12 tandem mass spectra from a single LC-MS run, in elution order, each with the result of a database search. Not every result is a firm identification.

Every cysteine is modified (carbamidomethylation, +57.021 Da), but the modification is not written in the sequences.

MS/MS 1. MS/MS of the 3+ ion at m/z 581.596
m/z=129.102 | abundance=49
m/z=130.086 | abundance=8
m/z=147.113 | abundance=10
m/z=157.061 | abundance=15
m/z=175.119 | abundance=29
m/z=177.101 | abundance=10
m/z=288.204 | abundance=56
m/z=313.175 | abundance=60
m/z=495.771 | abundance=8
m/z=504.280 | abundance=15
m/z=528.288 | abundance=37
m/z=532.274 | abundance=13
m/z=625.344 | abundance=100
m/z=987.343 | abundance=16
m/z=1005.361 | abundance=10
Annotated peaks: 175.12 is y1 +R | 528.29 is y4 +PQQ | 625.34 is y5 +P | 313.18 is y5^2 | 1005.36 is b9 | 987.34 is b9-18
Top hit: KTDSGDY[Phospho]GTLPPQQR
How sure: low
Other candidates: KTDS[Phospho]GDYGTLPPQQR - very low; KT[Phospho]DSGDYGTLPPQQR - very low
These differ only in where the modification sits.
Neutral mass: 1741.766 Da

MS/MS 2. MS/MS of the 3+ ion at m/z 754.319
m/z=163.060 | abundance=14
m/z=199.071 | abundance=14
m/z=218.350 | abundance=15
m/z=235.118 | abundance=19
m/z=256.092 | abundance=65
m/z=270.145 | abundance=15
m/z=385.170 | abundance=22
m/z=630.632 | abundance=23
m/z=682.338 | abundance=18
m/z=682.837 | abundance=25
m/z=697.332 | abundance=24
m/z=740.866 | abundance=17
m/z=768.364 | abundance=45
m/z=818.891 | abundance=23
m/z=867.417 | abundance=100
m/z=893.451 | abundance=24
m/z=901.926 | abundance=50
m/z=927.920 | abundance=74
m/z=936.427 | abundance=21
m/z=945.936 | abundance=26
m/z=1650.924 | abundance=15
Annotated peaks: 682.34 is y12^2 | 768.36 is y14^2 +GD | 818.89 is y15^2 +T | 867.42 is y16^2 +P | 901.93 is y17-98^2 | 256.09 is b3-18 | 682.84 is y12^2 13C
Top hit: GSESS[Phospho]PTGDDRGGESSQFRPK
How sure: fairly high
Backbone bonds with an ion: 4 of 20 | Neutral mass: 2259.935 Da | Order taken from the database: G1-S5, G8-D9, D10-K21

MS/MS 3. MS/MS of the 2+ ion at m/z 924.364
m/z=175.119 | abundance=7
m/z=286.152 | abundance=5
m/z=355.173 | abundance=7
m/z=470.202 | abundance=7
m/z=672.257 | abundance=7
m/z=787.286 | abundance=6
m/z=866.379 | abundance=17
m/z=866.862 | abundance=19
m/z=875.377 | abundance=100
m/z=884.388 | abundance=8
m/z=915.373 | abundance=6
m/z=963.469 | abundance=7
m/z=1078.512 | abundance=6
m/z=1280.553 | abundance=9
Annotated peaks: 175.12 is y1 +R | 963.47 is y8 | 1078.51 is y9 +D | 1280.55 is y11 +SD | 286.15 is b2 +RE | 355.17 is b3-98 | 470.20 is b4-98 | 672.26 is b6-98 | 787.29 is b7-98 | 875.38 is prec-98^2 | 915.37 is prec-18^2
Top hit: RES[Phospho]DSDDSQNSCVLR
How sure: fairly high
Backbone bonds with an ion: 5 of 14 | Neutral mass: 1846.713 Da | Order taken from the database: R1-E2, S3-D4, S5-D6, S8-L14

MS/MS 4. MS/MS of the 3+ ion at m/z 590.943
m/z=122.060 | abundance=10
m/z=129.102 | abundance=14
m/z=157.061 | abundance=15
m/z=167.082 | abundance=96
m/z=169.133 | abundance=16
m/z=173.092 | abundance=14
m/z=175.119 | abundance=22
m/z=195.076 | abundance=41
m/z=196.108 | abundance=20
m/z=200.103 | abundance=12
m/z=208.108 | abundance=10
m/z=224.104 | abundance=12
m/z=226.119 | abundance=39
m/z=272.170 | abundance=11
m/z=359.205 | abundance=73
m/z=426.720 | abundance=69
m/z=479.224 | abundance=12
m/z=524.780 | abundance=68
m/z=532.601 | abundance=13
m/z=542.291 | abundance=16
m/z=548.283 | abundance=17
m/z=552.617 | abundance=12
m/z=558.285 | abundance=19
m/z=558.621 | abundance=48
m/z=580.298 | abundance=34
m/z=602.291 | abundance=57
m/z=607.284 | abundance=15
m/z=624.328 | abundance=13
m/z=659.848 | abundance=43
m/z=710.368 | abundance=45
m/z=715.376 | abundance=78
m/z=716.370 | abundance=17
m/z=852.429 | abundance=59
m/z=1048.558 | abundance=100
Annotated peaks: 175.12 is y1 +R | 272.17 is y2 +P | 359.21 is y3 +S | 602.29 is y5 +QD | 715.38 is y6 +I | 852.43 is y7 +H | 426.72 is y7^2 | 1048.56 is y9 +PV | 524.78 is y9^2 | 624.33 is y11^2 +AQ | 659.85 is y12^2 +A | 710.37 is y13^2 +T | 580.30 is y10-17^2 | 157.06 is b2-98 | 558.29 is prec-98^3 | 173.09 is int TA | 200.10 is int AQ | 226.12 is int QP
Top hit: SS[Phospho]PTAAQPVHIQDSPR
How sure: medium
Other candidates: S[Phospho]SPTAAQPVHIQDSPR - very low
These differ only in where the modification sits.
Neutral mass: 1769.807 Da

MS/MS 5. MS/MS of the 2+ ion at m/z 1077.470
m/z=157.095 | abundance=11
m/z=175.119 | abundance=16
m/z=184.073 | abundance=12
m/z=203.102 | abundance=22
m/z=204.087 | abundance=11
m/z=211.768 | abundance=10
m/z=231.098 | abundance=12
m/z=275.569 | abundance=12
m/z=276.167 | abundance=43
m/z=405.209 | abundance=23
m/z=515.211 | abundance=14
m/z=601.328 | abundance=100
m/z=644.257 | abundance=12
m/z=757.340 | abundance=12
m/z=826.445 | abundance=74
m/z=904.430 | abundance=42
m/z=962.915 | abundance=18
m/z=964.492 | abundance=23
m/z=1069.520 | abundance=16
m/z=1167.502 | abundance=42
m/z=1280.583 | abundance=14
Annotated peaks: 175.12 is y1 +R | 276.17 is y2 +T | 405.21 is y3 +E | 601.33 is y5 +PV | 826.45 is y7 +PQ | 1167.50 is y10 +SSS[Phospho] | 1280.58 is y11 +L | 231.10 is b2 +TE | 1069.52 is y10-98 | 203.10 is a2 | 515.21 is int PSSNE | 644.26 is int PSSNEE
Top hit: TEPSSNEELSSS[Phospho]PQPVETR
How sure: medium
Other candidates: TEPSSNEELSS[Phospho]SPQPVETR - very low
These differ only in where the modification sits.
Neutral mass: 2152.925 Da

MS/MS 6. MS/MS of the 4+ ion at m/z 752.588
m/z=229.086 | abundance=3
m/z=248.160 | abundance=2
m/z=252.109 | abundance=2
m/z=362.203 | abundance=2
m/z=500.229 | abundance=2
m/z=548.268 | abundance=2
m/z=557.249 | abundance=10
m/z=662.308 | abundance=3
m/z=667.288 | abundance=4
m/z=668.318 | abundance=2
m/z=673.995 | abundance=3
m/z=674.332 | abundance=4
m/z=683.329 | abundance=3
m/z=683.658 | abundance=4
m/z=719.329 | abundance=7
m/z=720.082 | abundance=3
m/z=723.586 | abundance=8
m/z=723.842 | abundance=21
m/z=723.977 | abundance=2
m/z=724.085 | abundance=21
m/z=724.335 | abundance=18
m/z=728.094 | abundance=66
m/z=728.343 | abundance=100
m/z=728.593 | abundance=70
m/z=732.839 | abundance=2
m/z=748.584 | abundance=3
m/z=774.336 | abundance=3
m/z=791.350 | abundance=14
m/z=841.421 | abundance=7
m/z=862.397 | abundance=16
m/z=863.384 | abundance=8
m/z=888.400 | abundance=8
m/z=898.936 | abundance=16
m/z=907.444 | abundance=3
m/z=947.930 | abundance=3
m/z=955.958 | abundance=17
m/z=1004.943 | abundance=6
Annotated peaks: 248.16 is y2 +TK | 362.20 is y3 +N | 548.27 is y5 +GE | 662.31 is y6 +N | 791.35 is y7 +E | 862.40 is y8 +A | 500.23 is y9^2 +H | 557.25 is y10^2 +N | 667.29 is y17^3 | 947.93 is b15^2 | 1004.94 is b16^2 +N | 774.34 is y7-17 | 841.42 is b14-98^2 | 898.94 is b15-98^2 | 955.96 is b16-98^2 | 728.09 is prec-98^4 | 728.34 is prec-98^4 13C | 728.59 is prec-98^4 13C2
Top hit: LILRS[Phospho]ESEERELEDDNHAENGENTK
How sure: low
Other candidates: LILRSES[Phospho]EERELEDDNHAENGENTK - low
These differ only in where the modification sits.
Neutral mass: 3006.323 Da

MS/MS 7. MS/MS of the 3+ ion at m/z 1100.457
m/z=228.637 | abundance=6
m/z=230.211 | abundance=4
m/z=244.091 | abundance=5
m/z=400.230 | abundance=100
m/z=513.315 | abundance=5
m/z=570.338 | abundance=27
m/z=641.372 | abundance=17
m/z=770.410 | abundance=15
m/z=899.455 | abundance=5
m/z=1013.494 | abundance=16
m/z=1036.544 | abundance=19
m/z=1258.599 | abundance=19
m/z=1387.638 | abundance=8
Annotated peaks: 400.23 is y3 +PQR | 513.32 is y4 +L | 570.34 is y5 +G | 641.37 is y6 +A | 770.41 is y7 +E | 899.46 is y8 +E | 1013.49 is y9 +N | 1258.60 is y12 +GTS | 1387.64 is y13 +E | 244.09 is int NE
Top hit: S[Phospho]VKPDMDEEISDNENEEGTSNEEAGLPQR
How sure: low
Other candidates: SVKPDMDEEIS[Phospho]DNENEEGTSNEEAGLPQR - very low
These differ only in where the modification sits.
Neutral mass: 3298.349 Da

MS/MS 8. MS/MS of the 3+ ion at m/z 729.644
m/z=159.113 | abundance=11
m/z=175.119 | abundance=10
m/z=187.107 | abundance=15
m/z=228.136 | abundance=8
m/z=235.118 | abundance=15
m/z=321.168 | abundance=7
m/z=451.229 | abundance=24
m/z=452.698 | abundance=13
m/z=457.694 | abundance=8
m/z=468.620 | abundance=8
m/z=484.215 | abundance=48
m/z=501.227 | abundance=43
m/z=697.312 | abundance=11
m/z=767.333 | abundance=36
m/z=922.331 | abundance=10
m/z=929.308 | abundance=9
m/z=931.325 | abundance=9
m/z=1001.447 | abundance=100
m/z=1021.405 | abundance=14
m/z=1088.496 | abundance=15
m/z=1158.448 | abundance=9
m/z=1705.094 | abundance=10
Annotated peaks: 175.12 is y1 +R | 451.23 is y3 +FE | 767.33 is y6 +NSD | 452.70 is y7^2 +H | 1001.45 is y8 +P | 501.23 is y8^2 | 484.22 is b4-98 | 922.33 is b8-18 | 1021.41 is b9-18 | 1088.50 is b10-98 | 159.11 is int SV-28 | 187.11 is int SV | 235.12 is int PH
Top hit: REES[Phospho]PSSSVFPHNSDFER
How sure: fairly high
Backbone bonds with an ion: 5 of 17 | Neutral mass: 2185.910 Da | Order taken from the database: R1-F10, N13-D15, F16-E17

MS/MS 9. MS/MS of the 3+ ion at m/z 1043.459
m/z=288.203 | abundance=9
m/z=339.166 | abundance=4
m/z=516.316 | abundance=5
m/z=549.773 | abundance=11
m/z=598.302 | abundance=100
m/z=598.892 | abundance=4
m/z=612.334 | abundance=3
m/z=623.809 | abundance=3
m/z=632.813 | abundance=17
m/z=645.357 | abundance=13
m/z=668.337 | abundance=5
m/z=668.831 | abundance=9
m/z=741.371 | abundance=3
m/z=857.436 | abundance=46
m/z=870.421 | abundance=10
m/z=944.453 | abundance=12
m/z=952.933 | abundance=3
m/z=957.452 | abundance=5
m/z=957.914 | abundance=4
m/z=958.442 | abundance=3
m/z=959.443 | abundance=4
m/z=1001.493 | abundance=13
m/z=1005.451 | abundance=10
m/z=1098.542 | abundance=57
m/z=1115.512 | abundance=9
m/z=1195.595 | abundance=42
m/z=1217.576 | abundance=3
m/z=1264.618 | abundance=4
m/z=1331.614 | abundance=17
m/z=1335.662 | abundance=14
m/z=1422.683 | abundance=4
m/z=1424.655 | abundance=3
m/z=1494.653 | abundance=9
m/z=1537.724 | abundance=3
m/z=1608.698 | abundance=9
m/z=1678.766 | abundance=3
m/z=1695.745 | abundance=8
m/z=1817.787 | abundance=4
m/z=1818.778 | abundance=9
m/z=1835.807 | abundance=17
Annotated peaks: 288.20 is y2 +LR | 516.32 is y4 +EV | 645.36 is y5 +E | 857.44 is y7 +PD | 1001.49 is y9 +GS | 1098.54 is y10 +P | 549.77 is y10^2 | 1195.60 is y11 +P | 598.30 is y11^2 | 612.33 is b6 | 741.37 is b7 +E | 870.42 is b8 +E | 957.45 is b9 +S | 1115.51 is b11 +SA | 1331.61 is b13 +TD | 1494.65 is b14 +Y | 1608.70 is b15 +N | 1695.75 is b16 +S | 1264.62 is y12-98 | 632.81 is y12-98^2 | 1335.66 is y13-98 | 668.34 is y13-98^2 | 1422.68 is y14-98 | 958.44 is y18-98^2 | 1835.81 is b18-98 | 339.17 is int PPGS
Top hit: KPVESAEESSATDYNSAS[Phospho]PPGSPDEEVLR
How sure: high
Backbone bonds with an ion: 16 of 28 | Neutral mass: 3127.355 Da | Order taken from the database: K1-A6, S10-A11, T12-D13, A17-S18, G21-S22, P23-D24, E26-V27, L28-R29

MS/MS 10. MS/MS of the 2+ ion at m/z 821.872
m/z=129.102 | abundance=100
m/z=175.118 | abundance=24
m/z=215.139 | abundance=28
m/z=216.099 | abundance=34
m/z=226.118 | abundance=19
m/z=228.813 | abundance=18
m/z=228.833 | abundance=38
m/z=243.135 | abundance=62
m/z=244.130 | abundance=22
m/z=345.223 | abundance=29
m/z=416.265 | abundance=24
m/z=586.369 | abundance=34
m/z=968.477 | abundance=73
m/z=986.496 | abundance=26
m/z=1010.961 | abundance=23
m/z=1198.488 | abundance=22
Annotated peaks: 175.12 is y1 +R | 345.22 is y3 +GL | 416.27 is y4 +A | 586.37 is y6 +GL | 243.14 is b2 +LE | 986.50 is y10-98 | 215.14 is a2
Top hit: LESQTTS[Phospho]DDGLAGLR
How sure: low
Other candidates: LESQTT[Phospho]SDDGLAGLR - very low
These differ only in where the modification sits.
Neutral mass: 1641.729 Da

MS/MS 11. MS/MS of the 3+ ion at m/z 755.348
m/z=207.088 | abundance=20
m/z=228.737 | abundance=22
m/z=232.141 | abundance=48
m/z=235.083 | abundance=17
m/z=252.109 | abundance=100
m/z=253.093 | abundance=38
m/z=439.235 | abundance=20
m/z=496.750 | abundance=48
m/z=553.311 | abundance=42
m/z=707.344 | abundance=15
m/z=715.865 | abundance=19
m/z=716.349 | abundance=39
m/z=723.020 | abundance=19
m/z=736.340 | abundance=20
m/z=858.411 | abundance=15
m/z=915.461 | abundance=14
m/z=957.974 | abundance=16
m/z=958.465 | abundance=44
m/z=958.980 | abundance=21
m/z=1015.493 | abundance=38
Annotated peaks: 232.14 is y2 +GR | 439.24 is y7^2 | 496.75 is y8^2 +D | 715.87 is y12^2 | 252.11 is b2 +HN | 707.34 is y12-17^2 | 957.97 is y18-98^2 | 235.08 is b2-17 | 736.34 is b8-98
Top hit: HNSISAGS[Phospho]PLNNDRNVFEGR
How sure: low
Other candidates: HNS[Phospho]ISAGSPLNNDRNVFEGR - very low; HNSIS[Phospho]AGSPLNNDRNVFEGR - very low
These differ only in where the modification sits.
Neutral mass: 2263.022 Da

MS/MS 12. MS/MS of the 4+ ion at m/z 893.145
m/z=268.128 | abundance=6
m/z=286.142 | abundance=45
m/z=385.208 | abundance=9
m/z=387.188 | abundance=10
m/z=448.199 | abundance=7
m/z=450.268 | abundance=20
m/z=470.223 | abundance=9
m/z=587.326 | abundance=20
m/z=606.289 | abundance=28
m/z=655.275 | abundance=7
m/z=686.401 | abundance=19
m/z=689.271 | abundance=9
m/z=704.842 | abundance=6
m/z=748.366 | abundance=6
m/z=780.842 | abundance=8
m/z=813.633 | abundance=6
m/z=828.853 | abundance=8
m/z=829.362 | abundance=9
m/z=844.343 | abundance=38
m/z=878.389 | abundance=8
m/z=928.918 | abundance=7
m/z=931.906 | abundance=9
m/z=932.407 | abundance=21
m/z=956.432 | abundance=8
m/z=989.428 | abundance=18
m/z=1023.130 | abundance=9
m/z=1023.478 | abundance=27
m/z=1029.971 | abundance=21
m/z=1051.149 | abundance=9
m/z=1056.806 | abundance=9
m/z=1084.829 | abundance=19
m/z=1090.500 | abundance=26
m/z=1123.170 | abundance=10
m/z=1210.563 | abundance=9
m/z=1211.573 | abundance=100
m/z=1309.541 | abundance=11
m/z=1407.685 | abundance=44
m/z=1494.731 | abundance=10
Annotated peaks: 450.27 is y4 | 587.33 is y5 +H | 686.40 is y6 +V | 1309.54 is y11 | 655.28 is y11^2 | 1123.17 is y29^3 | 989.43 is b17^2 | 1211.57 is y11-98 | 606.29 is y11-98^2 | 1407.69 is y13-98 | 1494.73 is y14-98 | 286.14 is b3-18 | 387.19 is b4-18
Top hit: TTTTTVTEERYEPEDSHSPVPS[Phospho]EDDVHGFVK
How sure: low
Neutral mass: 3568.551 Da

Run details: The sample derives from Caenorhabditis elegans. Recorded for this sample: material: whole animals, neuronal proteins labelled by TurboID; genotype: pan-neuronal pkc-1(A160E) gain of function; pan-neuronal TurboID; time: young adult; extract: streptavidin-enriched proteins, phosphopeptides. Peptides were produced with trypsin as the protease. Fragmentation was carried out by HCD, with Q Exactive HF as the instrument.